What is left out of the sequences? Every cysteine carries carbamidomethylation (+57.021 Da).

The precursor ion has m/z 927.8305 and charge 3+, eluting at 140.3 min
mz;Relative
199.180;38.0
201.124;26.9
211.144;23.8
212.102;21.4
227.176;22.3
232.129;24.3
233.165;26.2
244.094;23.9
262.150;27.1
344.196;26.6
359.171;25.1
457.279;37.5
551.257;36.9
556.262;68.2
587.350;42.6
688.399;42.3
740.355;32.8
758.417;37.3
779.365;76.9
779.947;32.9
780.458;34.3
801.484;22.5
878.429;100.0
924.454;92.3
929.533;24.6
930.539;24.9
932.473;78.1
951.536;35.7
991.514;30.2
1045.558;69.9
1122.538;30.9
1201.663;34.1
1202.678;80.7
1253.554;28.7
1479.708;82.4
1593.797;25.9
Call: IIAIHSCEPTLEDIFIQLTGGKLNV (fairly high)
Mass error: -3.1 ppm | Explained intensity: 35% | Bonds covered: 8 of 24 | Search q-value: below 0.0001
Annotated peaks:
- a2, 199.18
- b2, 227.18
- y2, 232.13
- int(PTLED), 556.26
- y6, 587.35
- y7, 688.40
- b13++, 740.36
- y8, 801.48
- b8, 924.45
- y9, 929.53
- y9 isotope, 930.54
- b13, 1479.71

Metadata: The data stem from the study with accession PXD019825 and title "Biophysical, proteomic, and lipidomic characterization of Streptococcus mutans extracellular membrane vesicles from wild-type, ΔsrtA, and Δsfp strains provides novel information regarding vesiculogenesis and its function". Sample species: Streptococcus mutans serotype C. Recorded for this sample: material: cytoplasmic membrane; medium: Terleckyj defined medium; genotype: srtA deletion. enzyme=trypsin. Source instrument: Q Exactive HF.